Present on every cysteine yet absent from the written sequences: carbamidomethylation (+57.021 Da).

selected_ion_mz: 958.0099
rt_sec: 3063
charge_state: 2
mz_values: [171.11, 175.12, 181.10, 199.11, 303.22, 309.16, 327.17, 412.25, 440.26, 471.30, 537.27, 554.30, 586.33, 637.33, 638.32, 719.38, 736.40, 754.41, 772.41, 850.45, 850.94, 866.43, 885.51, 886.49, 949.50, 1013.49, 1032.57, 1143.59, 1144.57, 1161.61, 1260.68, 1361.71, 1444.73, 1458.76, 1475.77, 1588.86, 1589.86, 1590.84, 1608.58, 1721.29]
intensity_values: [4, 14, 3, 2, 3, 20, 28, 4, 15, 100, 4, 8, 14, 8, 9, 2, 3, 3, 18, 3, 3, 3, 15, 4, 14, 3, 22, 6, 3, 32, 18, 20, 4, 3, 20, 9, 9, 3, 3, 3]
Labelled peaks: 175.12 y1 +R, 303.22 y2 +K, 471.30 y4 +PA, 586.33 y5 +D, 772.41 y6 +W, 885.51 y7 +L, 1032.57 y8 +F, 1161.61 y9 +E, 1260.68 y10 +V, 1361.71 y11 +T, 1475.77 y12 +N, 1588.86 y13 +L, 199.11 b2 +PT, 327.17 b3 +Q, 440.26 b4 +L, 554.30 b5 +N, 754.41 b7 +TV, 1143.59 b10 +EFL, 1444.73 b12 +WD, 1144.57 y9-NH3, 1458.76 y12-NH3, 850.45 y14-NH3^2+, 181.10 b2-H2O, 309.16 b3-H2O, 537.27 b5-NH3, 637.33 b6-H2O, 638.32 b6-NH3, 736.40 b7-H2O, 866.43 b8-NH3, 1013.49 b9-NH3, 171.11 a2, 412.25 a4, 949.50 precursor-NH3^2+, 1589.86 y13 isotope
Rank 1: PTQLNTVEFLWDPAKR (99%)
Modifications: none; Elemental formula: C88H135N23O25; Mass error: +2.8 ppm; Source protein: Alpha-globin transcription factor CP2 (TFCP2, Q12800); Order not shown by the fragments: P1-T2, P13-A14

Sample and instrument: Taxon: Homo sapiens. Peptide fragmentation: HCD.